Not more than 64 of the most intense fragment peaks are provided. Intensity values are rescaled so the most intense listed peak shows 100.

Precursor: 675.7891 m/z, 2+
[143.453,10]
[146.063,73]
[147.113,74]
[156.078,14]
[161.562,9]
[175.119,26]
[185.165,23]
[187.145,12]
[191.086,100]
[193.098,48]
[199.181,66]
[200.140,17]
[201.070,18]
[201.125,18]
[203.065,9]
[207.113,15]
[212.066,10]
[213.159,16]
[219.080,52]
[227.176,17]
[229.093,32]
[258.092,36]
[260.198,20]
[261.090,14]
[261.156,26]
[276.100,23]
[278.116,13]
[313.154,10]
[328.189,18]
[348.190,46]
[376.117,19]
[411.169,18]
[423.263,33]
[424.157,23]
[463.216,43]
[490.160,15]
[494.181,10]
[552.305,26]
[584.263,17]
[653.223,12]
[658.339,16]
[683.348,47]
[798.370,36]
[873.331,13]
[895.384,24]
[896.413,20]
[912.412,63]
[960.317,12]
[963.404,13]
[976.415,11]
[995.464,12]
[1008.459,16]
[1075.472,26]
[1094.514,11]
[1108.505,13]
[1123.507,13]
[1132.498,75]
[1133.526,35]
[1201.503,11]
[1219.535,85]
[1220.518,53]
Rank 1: MSGYNDMEYIK
Assignment confidence: high, 99%
Other candidates: n/a
Molecular formula: C58H87N13O20S2
Theoretical neutral mass: 1349.5632 Da
Share of listed intensity explained: 49%
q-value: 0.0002
Stretches of unproven order: none
Peak identities:
[143.453,10] ?
[146.063,73] ?
[147.113,74] y1
[156.078,14] ?
[161.562,9] ?
[175.119,26] ?
[185.165,23] ?
[187.145,12] ?
[191.086,100] a2
[193.098,48] ?
[199.181,66] ?
[200.140,17] ?
[201.070,18] b2-H2O
[201.125,18] ?
[203.065,9] ?
[207.113,15] ?
[212.066,10] ?
[213.159,16] ?
[219.080,52] b2
[227.176,17] ?
[229.093,32] ?
[258.092,36] b3-H2O
[260.198,20] y2
[261.090,14] internal ME
[261.156,26] ?
[276.100,23] b3
[278.116,13] internal YN
[313.154,10] ?
[328.189,18] ?
[348.190,46] ?
[376.117,19] internal DME
[411.169,18] ?
[423.263,33] y3
[424.157,23] internal MEY
[463.216,43] ?
[490.160,15] internal NDME
[494.181,10] ?
[552.305,26] y4
[584.263,17] ?
[653.223,12] ?
[658.339,16] ?
[683.348,47] y5
[798.370,36] y6
[873.331,13] ?
[895.384,24] y7-NH3
[896.413,20] ?
[912.412,63] y7
[960.317,12] ?
[963.404,13] ?
[976.415,11] ?
[995.464,12] ?
[1008.459,16] ?
[1075.472,26] y8
[1094.514,11] ?
[1108.505,13] ?
[1123.507,13] ?
[1132.498,75] y9
[1133.526,35] ?
[1201.503,11] y10-H2O
[1219.535,85] y10
[1220.518,53] ?

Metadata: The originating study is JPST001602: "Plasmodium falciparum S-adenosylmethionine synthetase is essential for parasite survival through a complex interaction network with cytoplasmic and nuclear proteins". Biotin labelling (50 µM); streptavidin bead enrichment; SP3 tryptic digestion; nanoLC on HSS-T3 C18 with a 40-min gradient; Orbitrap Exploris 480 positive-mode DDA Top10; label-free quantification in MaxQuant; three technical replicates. Sample conditions: organism: Plasmodium falciparum; strain: NF54; extract: streptavidin pull-down of biotinylated proteins; method: nanoLC-MS/MS Orbitrap Exploris 480 DDA positive mode. Proteins were digested with trypsin. Fragmentation: HCD.